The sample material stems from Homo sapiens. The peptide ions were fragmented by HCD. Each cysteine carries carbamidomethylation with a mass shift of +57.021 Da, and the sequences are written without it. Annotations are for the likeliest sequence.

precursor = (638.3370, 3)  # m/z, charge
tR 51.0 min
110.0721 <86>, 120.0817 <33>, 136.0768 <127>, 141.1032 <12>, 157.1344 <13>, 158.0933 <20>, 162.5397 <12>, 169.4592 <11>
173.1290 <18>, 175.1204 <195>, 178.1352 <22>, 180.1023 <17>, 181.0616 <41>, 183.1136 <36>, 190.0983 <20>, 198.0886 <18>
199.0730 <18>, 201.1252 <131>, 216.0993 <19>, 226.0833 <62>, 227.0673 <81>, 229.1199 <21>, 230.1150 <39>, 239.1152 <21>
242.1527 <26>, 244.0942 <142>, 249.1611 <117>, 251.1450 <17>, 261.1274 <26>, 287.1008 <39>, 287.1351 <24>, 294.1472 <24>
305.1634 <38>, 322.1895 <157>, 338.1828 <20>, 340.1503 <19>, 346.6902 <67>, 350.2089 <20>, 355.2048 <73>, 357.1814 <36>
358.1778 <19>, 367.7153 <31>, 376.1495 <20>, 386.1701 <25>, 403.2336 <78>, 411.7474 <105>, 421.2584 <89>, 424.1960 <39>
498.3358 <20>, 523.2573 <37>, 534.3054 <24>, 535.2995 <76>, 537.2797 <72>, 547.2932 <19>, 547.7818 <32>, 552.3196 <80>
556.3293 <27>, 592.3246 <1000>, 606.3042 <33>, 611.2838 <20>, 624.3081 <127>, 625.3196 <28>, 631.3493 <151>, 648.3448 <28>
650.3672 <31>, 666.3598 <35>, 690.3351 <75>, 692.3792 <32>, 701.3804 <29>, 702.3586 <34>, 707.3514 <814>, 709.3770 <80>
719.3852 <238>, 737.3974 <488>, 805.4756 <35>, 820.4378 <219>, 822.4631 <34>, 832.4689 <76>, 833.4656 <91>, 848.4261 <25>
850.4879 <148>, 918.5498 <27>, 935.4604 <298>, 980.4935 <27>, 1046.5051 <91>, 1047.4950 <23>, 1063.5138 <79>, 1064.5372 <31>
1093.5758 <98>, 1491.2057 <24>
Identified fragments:
175.1204 y1+ +R
322.1895 y2+ +F
421.2584 y3+ +V
535.2995 y4+ +N
592.3246 y5+ +G
707.3514 y6+ +D
820.4378 y7+ +L
935.4604 y8+ +D
1063.5138 y9+ +Q
201.1252 b2+ +LS
552.3196 b5+ +LHT
666.3598 b6+ +N
737.3974 b7+ +A
850.4879 b8+ +L
1093.5758 b10+ +QD
547.2932 b10++
158.0933 y1-NH3+
305.1634 y2-NH3+
690.3351 y6-NH3+
1046.5051 y9-NH3+
523.2573 y9-H2O++
848.4261 y15-NH3++
183.1136 b2-H2O+
534.3054 b5-H2O+
648.3448 b6-H2O+
719.3852 b7-H2O+
832.4689 b8-H2O+
833.4656 b8-NH3+
173.1290 a2+
198.0886 internal TN-H2O
216.0993 internal TN
229.1199 internal DL
239.1152 internal HT
242.1527 internal LQ
244.0942 internal QD
287.1008 internal DGN
287.1351 internal TNA
338.1828 internal SLH
357.1814 internal LQD
386.1701 internal DGNV
424.1960 internal HTNA
110.0721 imm(H)
120.0817 imm(F)
Match: LSLHTNALQDLDGNVFR
Posterior probability: 99%
Also possible: none found
Mods: none; Elemental formula: C83H133N25O27; Explained intensity: 72%; Bond coverage: 13 of 16; Protein: Leucine-rich repeat-containing protein 15 (LRRC15, Q8TF66); Position in protein: 346-362; Taxon: Homo sapiens; Observed mass: 1911.989 Da